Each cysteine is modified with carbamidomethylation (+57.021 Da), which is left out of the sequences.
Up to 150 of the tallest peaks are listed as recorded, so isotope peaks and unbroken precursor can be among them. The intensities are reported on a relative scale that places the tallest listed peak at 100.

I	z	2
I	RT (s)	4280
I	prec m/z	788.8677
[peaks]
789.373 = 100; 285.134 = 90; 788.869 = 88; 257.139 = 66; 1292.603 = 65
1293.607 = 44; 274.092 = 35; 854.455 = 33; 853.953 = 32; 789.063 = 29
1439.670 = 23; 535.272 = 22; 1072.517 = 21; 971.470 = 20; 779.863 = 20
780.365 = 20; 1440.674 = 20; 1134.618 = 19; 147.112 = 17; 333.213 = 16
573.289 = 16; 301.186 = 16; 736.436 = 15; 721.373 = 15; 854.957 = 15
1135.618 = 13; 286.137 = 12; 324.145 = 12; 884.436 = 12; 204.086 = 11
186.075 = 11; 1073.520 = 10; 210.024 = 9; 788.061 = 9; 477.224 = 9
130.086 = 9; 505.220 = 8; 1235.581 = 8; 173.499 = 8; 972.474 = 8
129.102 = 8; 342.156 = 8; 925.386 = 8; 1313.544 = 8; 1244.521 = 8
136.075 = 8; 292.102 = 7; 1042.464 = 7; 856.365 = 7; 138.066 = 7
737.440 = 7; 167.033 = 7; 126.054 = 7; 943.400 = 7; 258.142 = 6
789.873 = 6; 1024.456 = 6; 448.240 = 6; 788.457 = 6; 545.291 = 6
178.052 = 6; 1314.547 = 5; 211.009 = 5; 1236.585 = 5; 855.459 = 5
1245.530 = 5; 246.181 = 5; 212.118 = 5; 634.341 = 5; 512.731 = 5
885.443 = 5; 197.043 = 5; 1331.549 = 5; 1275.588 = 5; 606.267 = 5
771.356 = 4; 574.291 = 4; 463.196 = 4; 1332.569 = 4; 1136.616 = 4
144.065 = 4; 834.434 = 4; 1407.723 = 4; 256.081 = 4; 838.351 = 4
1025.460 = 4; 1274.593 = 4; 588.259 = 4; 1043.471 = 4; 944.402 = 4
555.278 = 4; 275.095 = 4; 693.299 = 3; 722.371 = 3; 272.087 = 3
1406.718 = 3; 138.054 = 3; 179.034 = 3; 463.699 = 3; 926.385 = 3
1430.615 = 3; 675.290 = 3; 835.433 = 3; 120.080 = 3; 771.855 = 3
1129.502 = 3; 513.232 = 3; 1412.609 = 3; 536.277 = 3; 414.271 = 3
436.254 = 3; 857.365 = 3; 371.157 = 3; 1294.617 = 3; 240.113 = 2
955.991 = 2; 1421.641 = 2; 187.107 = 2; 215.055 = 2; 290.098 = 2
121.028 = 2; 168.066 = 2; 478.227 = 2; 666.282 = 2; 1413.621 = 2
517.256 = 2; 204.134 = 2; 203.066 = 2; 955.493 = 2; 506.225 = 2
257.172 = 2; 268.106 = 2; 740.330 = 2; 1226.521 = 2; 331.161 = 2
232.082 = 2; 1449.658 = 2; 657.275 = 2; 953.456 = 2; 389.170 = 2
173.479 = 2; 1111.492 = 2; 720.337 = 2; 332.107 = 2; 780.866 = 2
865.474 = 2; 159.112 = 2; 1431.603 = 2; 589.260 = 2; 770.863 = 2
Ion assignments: 147.112 is y1 +K; 246.181 is y2 +V; 333.213 is y3 +S; 448.240 is y4 +N[Deamidated]; 535.272 is y5 +S; 634.341 is y6 +V; 721.373 is y7 +S; 884.436 is y8 +Y; 971.470 is y9 +S; 1072.517 is y10 +T; 1235.581 is y11 +Y; 1292.603 is y12 +G; 1439.670 is y13 +F; 720.337 is y13²⁺; 285.134 is b2 +HF; 342.156 is b3 +G; 505.220 is b4 +Y; 606.267 is b5 +T; 693.299 is b6 +S; 856.365 is b7 +Y; 943.400 is b8 +S; 1042.464 is b9 +V; 1129.502 is b10 +S; 1244.521 is b11 +N[Deamidated]; 1331.549 is b12 +S; 666.282 is b12²⁺; 1430.615 is b13 +V; 129.102 is y1-H2O; 130.086 is y1-NH3; 517.256 is y5-H2O; 953.456 is y9-H2O; 1274.593 is y12-H2O; 324.145 is b3-H2O; 588.259 is b5-H2O; 675.290 is b6-H2O; 838.351 is b7-H2O; 925.386 is b8-H2O; 463.196 is b8-H2O²⁺; 1024.456 is b9-H2O; 512.731 is b9-H2O²⁺; 1111.492 is b10-H2O; 1226.521 is b11-H2O; 1313.544 is b12-H2O; 657.275 is b12-H2O²⁺; 1412.609 is b13-H2O; 257.139 is a2; 477.224 is a4; 779.863 is parent-H2O²⁺; 788.869 is parent²⁺; 159.112 is SV-CO internal; 187.107 is SV internal; 203.066 is SN[Deamidated] internal; 272.087 is SN[Deamidated]S-H2O internal; 290.098 is SN[Deamidated]S internal; 389.170 is SVSN[Deamidated] internal; 120.080 is immonium F; 136.075 is immonium Y; 258.142 is a2 M+1; 286.137 is b2 M+1; 463.699 is b8-H2O²⁺ M+1; 478.227 is a4 M+1; 506.225 is b4 M+1; 513.232 is b9-H2O²⁺ M+1; 536.277 is y5 M+1; 589.260 is b5-H2O M+1; 722.371 is y7 M+1; 780.365 is parent-H2O²⁺ M+1; 780.866 is parent-H2O²⁺ M+2; 789.373 is parent²⁺ M+1; 789.873 is parent²⁺ M+2; 857.365 is b7 M+1; 885.443 is y8 M+1; 926.385 is b8-H2O M+1; 944.402 is b8 M+1; 972.474 is y9 M+1; 1025.460 is b9-H2O M+1; 1043.471 is b9 M+1; 1073.520 is y10 M+1; 1236.585 is y11 M+1; 1245.530 is b11 M+1; 1275.588 is y12-H2O M+1; 1293.607 is y12 M+1; 1294.617 is y12 M+2; 1314.547 is b12-H2O M+1; 1413.621 is b13-H2O M+1; 1440.674 is y13 M+1
Best match: HFGYTSYSVSN[Deamidated]SVK (high)
Modifications: deamidation on N11
Theoretical neutral mass: 1575.7205 Da
Precursor error: +0.2 ppm
Matched intensity: 69%
Bond coverage: 13 of 13
Protein match: Cathepsin B (Ctsb, P10605)
Measured neutral mass: 1575.721 Da

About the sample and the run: Sample organism: Mus musculus. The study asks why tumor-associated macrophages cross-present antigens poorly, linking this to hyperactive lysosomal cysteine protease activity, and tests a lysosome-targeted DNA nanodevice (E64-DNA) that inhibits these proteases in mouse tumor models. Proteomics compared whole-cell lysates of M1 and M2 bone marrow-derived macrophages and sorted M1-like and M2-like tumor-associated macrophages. For digestion, trypsin was used. The spectra come from Orbitrap Fusion Lumos, and fragmentation was by HCD.